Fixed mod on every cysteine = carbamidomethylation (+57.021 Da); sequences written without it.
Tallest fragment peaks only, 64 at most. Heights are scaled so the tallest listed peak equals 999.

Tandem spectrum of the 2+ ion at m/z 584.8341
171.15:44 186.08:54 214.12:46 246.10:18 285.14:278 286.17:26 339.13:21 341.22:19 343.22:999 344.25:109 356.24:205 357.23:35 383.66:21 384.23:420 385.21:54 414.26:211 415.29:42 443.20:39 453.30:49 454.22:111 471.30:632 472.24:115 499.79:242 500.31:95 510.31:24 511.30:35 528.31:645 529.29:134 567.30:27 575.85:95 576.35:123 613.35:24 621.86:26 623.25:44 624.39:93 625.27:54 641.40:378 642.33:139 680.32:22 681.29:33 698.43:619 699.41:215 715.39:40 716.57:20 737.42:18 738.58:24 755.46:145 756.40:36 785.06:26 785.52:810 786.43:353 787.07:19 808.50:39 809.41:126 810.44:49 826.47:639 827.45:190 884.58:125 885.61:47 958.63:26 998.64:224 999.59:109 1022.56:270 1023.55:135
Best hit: AVNVSGLGGAPVK
Certainty: almost certain, 99%
Modified residues: none
Chemical formula: C51H89N15O16
Theoretical neutral mass: 1167.6612 Da
Precursor mass error: -6.4 ppm
Intensity explained: 89%
Backbone bonds with an ion: 9 of 12
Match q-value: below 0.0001
Protein match: CSD domain-containing protein (AB1Y20_005265, A0AB34J5C2)
Position in protein: 64-76
Organism: Prymnesium parvum
Neutral mass: 1167.654 Da
Peak identities: b2 171.15, b3 285.14, y3 343.22, a4 356.24, b4 384.23, b4 13C 385.21, y4 414.26, y4 13C 415.29, a5 443.20, b5-NH3 454.22, y5 or b5 471.30, y11 2+ 499.79, y6 528.31, y6 13C 529.29, parent-H2O 2+ 575.85, a7 613.35, b7-NH3 or y7-NH3 624.39, y7 641.40, y7 13C 642.33, b8-H2O 680.32, y8 698.43, y8 13C 699.41, b9-H2O 737.42, b9 755.46, b9 13C 756.40, y9 785.52, y9 13C 786.43, b10-H2O 808.50, b10-NH3 809.41, b10-NH3 13C 810.44, b10 826.47, b10 13C 827.45, y10 884.58, y10 13C 885.61, y11 998.64, y11 13C 999.59, b12 1022.56, b12 13C 1023.55

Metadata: The biological material was derived from Prymnesium parvum. Sample conditions: strain: 12B1; material: lyophilized cell pellet; extract: tryptic peptides (urea/SDS lysate). The protein sample was treated with trypsin for digestion. Fragmentation by CID; spectra measured on Orbitrap Fusion. MS2 resolution: low (0.5 m/z tolerance).